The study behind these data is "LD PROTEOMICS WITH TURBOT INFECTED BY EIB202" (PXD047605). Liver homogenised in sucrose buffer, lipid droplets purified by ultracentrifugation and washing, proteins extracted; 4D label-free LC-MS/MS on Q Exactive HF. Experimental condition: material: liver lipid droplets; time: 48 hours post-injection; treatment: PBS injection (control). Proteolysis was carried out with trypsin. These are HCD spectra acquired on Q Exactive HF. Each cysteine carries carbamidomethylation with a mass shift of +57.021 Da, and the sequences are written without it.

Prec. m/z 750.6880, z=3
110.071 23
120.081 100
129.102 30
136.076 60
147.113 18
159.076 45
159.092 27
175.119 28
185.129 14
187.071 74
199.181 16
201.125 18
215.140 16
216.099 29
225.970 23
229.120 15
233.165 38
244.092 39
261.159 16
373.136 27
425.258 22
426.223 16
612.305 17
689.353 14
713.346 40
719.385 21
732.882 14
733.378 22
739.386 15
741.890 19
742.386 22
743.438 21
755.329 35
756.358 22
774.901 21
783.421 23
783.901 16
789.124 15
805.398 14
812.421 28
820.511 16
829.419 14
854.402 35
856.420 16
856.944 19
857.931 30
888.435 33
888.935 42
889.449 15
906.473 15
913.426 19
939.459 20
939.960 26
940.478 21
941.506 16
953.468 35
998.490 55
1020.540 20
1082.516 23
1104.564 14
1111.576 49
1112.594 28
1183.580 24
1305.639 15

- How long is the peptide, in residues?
  Residues: 19.

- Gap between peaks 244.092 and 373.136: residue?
  They sit 129.044 apart, and that matches glutamate (E) (residue mass 129.043).

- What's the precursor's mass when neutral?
  2249.042 Da, found by subtracting 1.00728 from the m/z and multiplying the difference by 3.

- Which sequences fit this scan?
  DAGEYGFDNGIIWVTWHNR, probable, 90%

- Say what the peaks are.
  175.119 y_1 | 426.223 y_3 | 612.305 y_4 | 713.346 y_5 | 812.421 y_6 | 998.490 y_7 | 1111.576 y_8 | 829.419 y_13^2 | 857.931 y_14^2 | 939.459 y_15^2 | 187.071 b_2 | 244.092 b_3 | 373.136 b_4 | 689.353 y_11-H2O^2 | 159.076 a_2 | 216.099 a_3 | 201.125 int. VT | 110.071 Imm-H | 120.081 Imm-F | 136.076 Imm-Y | 159.092 Imm-W | 939.960 y_15^2 M+1

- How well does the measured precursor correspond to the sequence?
  The m/z should be 750.6836 in theory, so the error is +5.8 ppm.

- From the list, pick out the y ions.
  y1, y3, y4, y5, y6, y7, y8, y13, y14 and y15.

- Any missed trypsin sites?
  None were missed.